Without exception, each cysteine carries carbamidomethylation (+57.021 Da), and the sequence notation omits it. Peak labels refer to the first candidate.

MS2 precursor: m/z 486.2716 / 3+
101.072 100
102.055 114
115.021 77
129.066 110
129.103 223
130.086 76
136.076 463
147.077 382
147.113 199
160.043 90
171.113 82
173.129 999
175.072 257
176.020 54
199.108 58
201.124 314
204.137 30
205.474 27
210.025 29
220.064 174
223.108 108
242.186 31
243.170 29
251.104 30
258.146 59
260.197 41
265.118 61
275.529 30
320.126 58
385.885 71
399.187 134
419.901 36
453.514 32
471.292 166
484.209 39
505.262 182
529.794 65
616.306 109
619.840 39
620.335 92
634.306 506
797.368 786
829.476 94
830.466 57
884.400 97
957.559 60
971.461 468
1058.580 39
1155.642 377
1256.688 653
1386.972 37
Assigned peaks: y1 +K at 147.113; y4 +PVQ at 471.292; y7 +TEK at 829.476; y9 +TQ at 1058.580; y9 2+ at 529.794; y10 +P at 1155.642; y10 3+ at 385.885; y11 +T at 1256.688; b2 +TV at 201.124; y1-H2O at 129.103; y1-NH3 at 130.086; y2-NH3 at 258.146; y11-H2O 2+ at 619.840; y11-NH3 2+ at 620.335; a2 at 173.129; immonium Q at 101.072; immonium E at 102.055
Interpretation: TVTPTQTEKPVQK (prob. 0.99)
Modifications: none
Chemical formula: C63H109N17O22
Monoisotopic mass: 1455.7933 Da
Cleavages seen: 6 of 12
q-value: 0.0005
From protein: Translation initiation factor IF-2 (infB, A5FJF9)
Position in protein: 141-153
Taxon: Flavobacterium johnsoniae
Neutral mass: 1455.793 Da

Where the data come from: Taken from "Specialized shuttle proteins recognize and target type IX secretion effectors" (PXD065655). The sample analysed here came from Flavobacterium johnsoniae. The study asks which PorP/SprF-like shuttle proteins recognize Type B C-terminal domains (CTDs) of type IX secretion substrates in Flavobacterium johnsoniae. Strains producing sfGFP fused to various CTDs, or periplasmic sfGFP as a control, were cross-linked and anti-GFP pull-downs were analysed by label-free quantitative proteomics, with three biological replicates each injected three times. The sample: strain: CJ1827 (streptomycin-resistant derivative of ATCC 17061); material: cell lysate; medium: Casitone Yeast Extract (CYE); extract: anti-GFP co-immunoprecipitation after DSSO cross-linking. Digest: trypsin. Data were collected on Q Exactive Plus. Fragment m/z values are singly charged equivalents where a charge could be assigned, and as recorded otherwise.